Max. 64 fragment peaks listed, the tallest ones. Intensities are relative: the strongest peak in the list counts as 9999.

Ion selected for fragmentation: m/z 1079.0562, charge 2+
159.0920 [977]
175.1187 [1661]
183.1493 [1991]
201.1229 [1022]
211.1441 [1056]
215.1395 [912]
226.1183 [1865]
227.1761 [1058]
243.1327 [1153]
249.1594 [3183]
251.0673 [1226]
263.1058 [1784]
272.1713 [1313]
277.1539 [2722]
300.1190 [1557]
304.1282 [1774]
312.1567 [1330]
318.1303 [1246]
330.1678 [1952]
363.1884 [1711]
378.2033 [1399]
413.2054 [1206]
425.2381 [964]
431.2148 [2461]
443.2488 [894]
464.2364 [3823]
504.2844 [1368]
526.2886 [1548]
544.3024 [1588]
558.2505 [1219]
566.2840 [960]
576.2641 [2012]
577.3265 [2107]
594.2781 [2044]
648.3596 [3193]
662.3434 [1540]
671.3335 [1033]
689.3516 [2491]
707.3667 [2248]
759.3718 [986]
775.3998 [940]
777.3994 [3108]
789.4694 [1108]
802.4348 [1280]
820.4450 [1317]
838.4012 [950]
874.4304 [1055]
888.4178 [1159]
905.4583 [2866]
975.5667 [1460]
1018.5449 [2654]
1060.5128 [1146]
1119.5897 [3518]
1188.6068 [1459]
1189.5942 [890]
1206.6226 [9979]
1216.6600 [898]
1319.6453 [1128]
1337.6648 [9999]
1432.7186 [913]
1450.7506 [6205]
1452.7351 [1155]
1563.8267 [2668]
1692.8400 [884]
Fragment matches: 363.1884 is y3 | 464.2364 is y4 | 648.3596 is y6 | 777.3994 is y7 | 905.4583 is y8 | 1018.5449 is y9 | 1119.5897 is y10 | 1206.6226 is y11 | 1337.6648 is y12 | 1450.7506 is y13 | 1563.8267 is y14 | 277.1539 is b2 | 378.2033 is b3 | 594.2781 is b5 | 707.3667 is b6 | 820.4450 is b7 | 1188.6068 is y11-H2O | 1189.5942 is y11-NH3 | 1319.6453 is y12-H2O | 576.2641 is b5-H2O | 689.3516 is b6-H2O | 802.4348 is b7-H2O | 249.1594 is a2 | 566.2840 is a5 | 215.1395 is internal TL | 227.1761 is internal LL | 243.1327 is internal Q(deam)L | 300.1190 is internal TSQ(deam)-H2O | 312.1567 is internal SQ(deam)L-H2O | 318.1303 is internal TSQ(deam) | 330.1678 is internal SQ(deam)L | 431.2148 is internal TSQ(deam)L | 443.2488 is internal SQ(deam)LL
Matches: {"LYTSQ(deam)LLMSTLQEALTTDK": "almost certain, 98%"}
Modifications: deamidation on Q5 | Molecular formula: C94H157N21O34S | Error: +2.6 ppm | Explained intensity: 68% | Backbone bonds with an ion: 13 of 18 | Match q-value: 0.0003 | Stretches of unproven order: L1-Y2, S4-Q5, A14-L15, T17-K19

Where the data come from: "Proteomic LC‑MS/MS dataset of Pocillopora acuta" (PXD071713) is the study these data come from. Source organism: Pocillopora acuta. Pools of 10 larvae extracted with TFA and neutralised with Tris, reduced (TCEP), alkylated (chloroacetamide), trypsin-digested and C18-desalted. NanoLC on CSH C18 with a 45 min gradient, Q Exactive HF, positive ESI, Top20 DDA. Recorded for this sample: material: whole larvae (pool of 10); time: stage 4 settler. Enzyme used for proteolysis: trypsin. How were the spectra acquired? On Q Exactive HF, using HCD.